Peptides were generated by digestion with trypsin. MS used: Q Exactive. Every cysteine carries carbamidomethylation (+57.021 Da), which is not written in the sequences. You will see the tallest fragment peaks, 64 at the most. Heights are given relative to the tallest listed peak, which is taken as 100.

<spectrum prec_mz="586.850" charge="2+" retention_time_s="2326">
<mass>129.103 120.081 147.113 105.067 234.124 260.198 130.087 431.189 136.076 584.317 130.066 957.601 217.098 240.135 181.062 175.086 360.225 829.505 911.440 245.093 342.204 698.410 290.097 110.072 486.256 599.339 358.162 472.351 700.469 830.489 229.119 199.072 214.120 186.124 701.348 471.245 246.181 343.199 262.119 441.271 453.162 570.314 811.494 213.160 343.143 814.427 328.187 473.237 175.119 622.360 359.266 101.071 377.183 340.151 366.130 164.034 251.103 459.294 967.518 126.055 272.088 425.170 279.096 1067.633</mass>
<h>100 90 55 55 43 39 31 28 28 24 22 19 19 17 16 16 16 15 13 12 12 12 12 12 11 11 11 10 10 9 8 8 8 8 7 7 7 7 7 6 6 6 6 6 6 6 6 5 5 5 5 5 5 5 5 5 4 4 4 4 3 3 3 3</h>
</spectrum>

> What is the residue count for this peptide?
Number of residues: 10.

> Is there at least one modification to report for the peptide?
The answer is no.

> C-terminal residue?
Lysine, i.e. K.

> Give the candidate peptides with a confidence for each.
SQKELDLVLK, 99%

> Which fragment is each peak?
147.11 [y1], 260.20 [y2], 359.27 [y3], 472.35 [y4], 700.47 [y6], 829.51 [y7], 957.60 [y8], 473.24 [b4], 701.35 [b6], 814.43 [b7], 129.10 [y1-H2O], 130.09 [y1-NH3], 811.49 [y7-H2O], 199.07 [b2-NH3], 328.19 [int DLV], 340.15 [int ELD-H2O], 342.20 [int LDL], 358.16 [int ELD], 441.27 [int LDLV], 471.25 [int ELDL], 486.26 [int KELD], 101.07 [imm. Q]

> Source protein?
TRAP transporter substrate-binding protein DctP (FUT82_07170, A0AAE6ITT1, Treponema phagedenis), residues 120 to 129 (not unique: other genes encoding it, 1).